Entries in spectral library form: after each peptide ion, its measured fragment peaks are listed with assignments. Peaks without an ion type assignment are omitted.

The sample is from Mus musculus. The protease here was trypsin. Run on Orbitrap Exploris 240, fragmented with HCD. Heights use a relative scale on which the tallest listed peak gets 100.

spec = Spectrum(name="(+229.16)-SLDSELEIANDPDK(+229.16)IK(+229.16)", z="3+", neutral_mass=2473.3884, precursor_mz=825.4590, data=[
    (230.166, 46, "tag ion"),
    (243.130, 4, "EL internal"),
    (289.203, 4, "a1"),
    (317.197, 13, "b1"),
    (376.270, 23, "y1"),
    (402.285, 4, "a2"),
    (423.806, 36, "y3++"),
    (430.280, 7, "b2"),
    (489.353, 10, "y2"),
    (529.844, 100, "y5++"),
    (545.305, 44, "b3"),
    (570.337, 6, "PDK(+229.16) internal"),
    (587.357, 4, "y6++"),
    (632.336, 12, "b4"),
    (644.377, 4, "y7++"),
    (679.894, 4, "y8++"),
    (683.418, 7, "PDK(+229.16)I internal"),
    (733.381, 12, "a5"),
    (736.437, 4, "y9++"),
    (743.367, 3, "b5-H2O"),
    (761.375, 51, "b5"),
    (819.784, 6, "parent-NH3+++"),
    (846.462, 5, "a6"),
    (846.605, 12, "y3"),
    (874.458, 28, "b6"),
    (961.628, 3, "y4"),
    (975.503, 8, "a7"),
    (985.487, 3, "b7-H2O"),
    (993.509, 3, "b14++"),
    (1003.498, 59, "b7"),
    (1058.681, 31, "y5"),
    (1116.580, 18, "b8"),
    (1173.707, 4, "y6"),
    (1187.617, 9, "b9"),
    (1287.748, 6, "y7"),
    (1301.656, 5, "b10"),
    (1358.782, 7, "y8"),
    (1399.662, 4, "b11-NH3"),
    (1416.682, 24, "b11"),
    (1628.757, 3, "b13")
])
How sure: 0.99

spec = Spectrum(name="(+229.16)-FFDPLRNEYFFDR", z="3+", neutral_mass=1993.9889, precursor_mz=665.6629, data=[
    (112.085, 11, "R-NH3 immonium"),
    (120.079, 83, "F immonium"),
    (136.074, 23, "Y immonium"),
    (158.090, 12, "y1-NH3"),
    (175.116, 73, "y1"),
    (183.146, 13, "PL-CO internal"),
    (211.141, 5, "PL internal"),
    (213.083, 6, "DP internal"),
    (230.166, 39, "tag ion"),
    (273.115, 7, "y2-NH3"),
    (290.141, 6, "y2"),
    (349.239, 5, "a1"),
    (377.232, 15, "b1"),
    (420.181, 5, "y3-NH3"),
    (437.208, 6, "y3"),
    (524.299, 13, "b2"),
    (584.273, 9, "y4"),
    (610.322, 9, "PLRNE internal"),
    (624.822, 8, "b8++"),
    (639.324, 100, "b3"),
    (670.316, 6, "y10-NH3++"),
    (678.826, 58, "y10++"),
    (679.328, 65, "y10++ isotope"),
    (706.352, 5, "b9++"),
    (736.373, 5, "b4"),
    (747.331, 14, "y5"),
    (773.380, 6, "PLRNEY internal"),
    (990.417, 16, "y7"),
    (1129.487, 5, "y8-NH3"),
    (1242.568, 8, "y9-NH3")
])
How sure: 0.99

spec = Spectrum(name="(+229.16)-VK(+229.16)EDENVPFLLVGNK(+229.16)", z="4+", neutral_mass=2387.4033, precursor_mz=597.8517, data=[
    (120.079, 14, "F immonium"),
    (217.130, 16, "PF-CO internal"),
    (230.166, 28, "tag ion"),
    (245.125, 18, "PF internal"),
    (358.208, 4, "PFL internal"),
    (376.269, 24, "y1"),
    (465.780, 23, "b4++"),
    (490.310, 24, "y2"),
    (530.303, 18, "b5++"),
    (547.331, 75, "y3"),
    (587.320, 100, "b6++"),
    (636.854, 91, "b7++"),
    (646.399, 23, "y4"),
    (685.380, 23, "b8++"),
    (758.912, 40, "b9++"),
    (1059.585, 4, "b5"),
    (1173.629, 9, "b6"),
    (1272.705, 10, "b7")
])
How sure: 0.99

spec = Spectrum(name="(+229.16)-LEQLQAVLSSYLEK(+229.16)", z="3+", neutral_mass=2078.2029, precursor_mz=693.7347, data=[
    (136.074, 51, "Y immonium"),
    (230.166, 29, "tag ion"),
    (376.271, 42, "y1"),
    (472.292, 16, "b2"),
    (505.311, 54, "y2"),
    (600.347, 100, "b3"),
    (618.393, 49, "y3"),
    (685.432, 14, "a4"),
    (713.429, 59, "b4"),
    (781.455, 25, "y4"),
    (841.482, 52, "b5"),
    (884.531, 13, "a6"),
    (912.521, 95, "b6"),
    (955.515, 26, "y6"),
    (1011.587, 19, "b7"),
    (1012.584, 22, "b7 isotope")
])
How sure: 0.99